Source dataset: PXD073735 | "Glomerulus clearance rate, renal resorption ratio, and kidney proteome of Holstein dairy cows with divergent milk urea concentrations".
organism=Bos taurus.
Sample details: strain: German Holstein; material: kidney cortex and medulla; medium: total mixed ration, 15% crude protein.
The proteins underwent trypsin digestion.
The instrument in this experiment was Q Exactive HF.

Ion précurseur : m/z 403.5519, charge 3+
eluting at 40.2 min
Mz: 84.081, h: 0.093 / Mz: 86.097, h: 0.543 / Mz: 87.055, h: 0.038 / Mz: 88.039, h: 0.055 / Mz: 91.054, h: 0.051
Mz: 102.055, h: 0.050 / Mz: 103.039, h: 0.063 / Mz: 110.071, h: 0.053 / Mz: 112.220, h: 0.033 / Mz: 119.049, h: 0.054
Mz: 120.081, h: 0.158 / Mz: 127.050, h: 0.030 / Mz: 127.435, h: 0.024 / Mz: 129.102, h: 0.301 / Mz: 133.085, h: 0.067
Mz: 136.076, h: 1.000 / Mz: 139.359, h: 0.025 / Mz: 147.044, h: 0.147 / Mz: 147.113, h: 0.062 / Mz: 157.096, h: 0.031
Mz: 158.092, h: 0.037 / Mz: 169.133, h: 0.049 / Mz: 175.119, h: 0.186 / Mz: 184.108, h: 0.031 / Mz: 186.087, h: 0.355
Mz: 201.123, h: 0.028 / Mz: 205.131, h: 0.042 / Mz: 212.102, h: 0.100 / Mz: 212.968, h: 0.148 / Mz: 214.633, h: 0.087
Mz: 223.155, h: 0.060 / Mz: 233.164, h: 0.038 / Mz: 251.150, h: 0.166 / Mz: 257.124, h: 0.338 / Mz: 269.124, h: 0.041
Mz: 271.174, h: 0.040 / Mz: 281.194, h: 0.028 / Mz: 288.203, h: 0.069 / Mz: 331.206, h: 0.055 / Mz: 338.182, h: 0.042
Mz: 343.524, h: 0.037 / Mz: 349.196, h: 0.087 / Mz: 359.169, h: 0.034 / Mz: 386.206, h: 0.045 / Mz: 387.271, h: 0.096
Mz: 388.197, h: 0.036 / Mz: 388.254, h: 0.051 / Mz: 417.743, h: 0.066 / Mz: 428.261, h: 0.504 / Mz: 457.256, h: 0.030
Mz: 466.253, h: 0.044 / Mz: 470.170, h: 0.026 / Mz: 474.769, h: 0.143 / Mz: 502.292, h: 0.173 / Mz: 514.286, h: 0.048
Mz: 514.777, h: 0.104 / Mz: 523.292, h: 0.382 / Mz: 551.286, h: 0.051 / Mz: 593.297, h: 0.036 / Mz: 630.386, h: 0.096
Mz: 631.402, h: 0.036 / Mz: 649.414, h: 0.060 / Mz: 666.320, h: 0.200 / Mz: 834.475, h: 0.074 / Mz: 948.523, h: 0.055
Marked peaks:
175.119 → y1
288.203 → y2
387.271 → y3
502.292 → y4
630.386 → y5
834.475 → y7
417.743 → y7^2+
948.523 → y8
474.769 → y8^2+
523.292 → y9^2+
349.196 → y9^3+
158.092 → y1-NH3
271.174 → y2-NH3
466.253 → y8-NH3^2+
514.286 → y9-H2O^2+
514.777 → y9-NH3^2+
184.108 → int(PN-CO)
212.102 → int(PN)
269.124 → int(PNG)
84.081 → Imm-K-NH3
86.097 → Imm-L/I
87.055 → Imm-N
88.039 → Imm-D
120.081 → Imm-F
136.076 → Imm-Y
ID: YPNGFKDVLR
Certainty: 0.99
Close rivals: none close
Calculated mass: 1207.6350 Da; Protein: Mitochondrial carnitine/acylcarnitine carrier protein (SLC25A20, Q3SZA4); Taxon: Bos taurus